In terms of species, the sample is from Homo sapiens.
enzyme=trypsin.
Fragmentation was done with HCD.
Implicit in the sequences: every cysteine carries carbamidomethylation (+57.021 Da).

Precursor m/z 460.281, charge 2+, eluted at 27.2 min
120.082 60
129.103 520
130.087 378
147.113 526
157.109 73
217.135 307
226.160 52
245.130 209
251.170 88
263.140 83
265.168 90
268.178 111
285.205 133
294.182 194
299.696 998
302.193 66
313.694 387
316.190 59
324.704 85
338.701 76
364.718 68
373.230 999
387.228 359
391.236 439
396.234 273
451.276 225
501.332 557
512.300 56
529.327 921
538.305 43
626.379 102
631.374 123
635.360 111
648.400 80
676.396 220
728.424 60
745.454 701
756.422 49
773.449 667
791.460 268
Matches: {"RKPFPFK": "98%"}
Matched intensity: 66% | Cleavages seen: 5 of 6
What each peak is: [(120.082, "F immonium"), (129.103, "y1-H2O"), (130.087, "y1-NH3"), (147.113, "y1"), (217.135, "int(PF-CO)"), (245.130, "int(PF)"), (265.168, "b4++"), (268.178, "b2-NH3"), (285.205, "b2"), (294.182, "y2"), (313.694, "b5++"), (387.228, "b6++"), (391.236, "y3"), (451.276, "parent-H2O++"), (501.332, "a4"), (512.300, "b4-NH3"), (529.327, "b4"), (538.305, "y4"), (626.379, "b5"), (635.360, "y5"), (745.454, "a6"), (756.422, "b6-NH3"), (773.449, "b6")]